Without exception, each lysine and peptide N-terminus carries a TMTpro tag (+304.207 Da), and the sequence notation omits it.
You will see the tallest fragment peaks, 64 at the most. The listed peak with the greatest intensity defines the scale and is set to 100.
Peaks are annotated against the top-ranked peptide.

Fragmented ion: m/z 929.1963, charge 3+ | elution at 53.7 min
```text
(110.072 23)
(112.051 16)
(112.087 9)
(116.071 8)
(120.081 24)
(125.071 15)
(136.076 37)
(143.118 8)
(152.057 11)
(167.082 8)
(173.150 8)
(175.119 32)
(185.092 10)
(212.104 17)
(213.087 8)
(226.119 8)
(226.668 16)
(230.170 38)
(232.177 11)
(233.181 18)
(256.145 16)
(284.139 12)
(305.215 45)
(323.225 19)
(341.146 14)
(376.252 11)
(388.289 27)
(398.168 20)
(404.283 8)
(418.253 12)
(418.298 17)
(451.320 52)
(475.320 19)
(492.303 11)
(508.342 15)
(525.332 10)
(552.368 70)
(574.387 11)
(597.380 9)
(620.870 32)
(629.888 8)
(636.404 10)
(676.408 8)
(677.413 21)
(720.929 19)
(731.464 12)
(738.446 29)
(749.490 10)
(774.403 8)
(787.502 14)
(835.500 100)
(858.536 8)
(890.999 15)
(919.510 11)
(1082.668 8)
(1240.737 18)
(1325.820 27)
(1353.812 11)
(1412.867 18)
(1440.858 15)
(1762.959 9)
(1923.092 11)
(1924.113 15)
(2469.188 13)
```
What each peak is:
451.320 y1+
552.368 y2+
738.446 y3+
835.500 y4+
418.253 y4++
676.408 b3+
492.303 b6++
1082.668 b7+
1240.737 b9+
620.870 b9++
1353.812 b10+
677.413 b10++
1440.858 b11+
720.929 b11++
890.999 b14++
919.510 b15++
1325.820 a10+
341.146 internal PNE
398.168 internal PNEG
112.087 Imm-R-NH3
305.215 whole tag
Possible peptides:
  SRQPPLVTGISPNEGIPWTK: 0.99
PTMs: only the fixed ones
Elemental formula: C114[13C]14H207N29[15N]4O35
Theoretical neutral mass: 2784.5783 Da
Precursor mass error: -4.0 ppm
Bond coverage: 12 of 19
Protein match: Exocyst complex component 2 (EXOC2, Q96KP1)
Taxon: Homo sapiens
Order taken from the database: S1-Q3, P4-L6, T8-G9, P12-E14

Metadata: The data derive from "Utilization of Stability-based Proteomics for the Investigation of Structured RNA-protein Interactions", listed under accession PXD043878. The sample under study is from Homo sapiens. Conditions of this sample: strain: LNCaP; material: nuclear lysate. The peptides come from proteins digested with trypsin. MS instrument: Orbitrap Exploris 480 | fragmentation: HCD.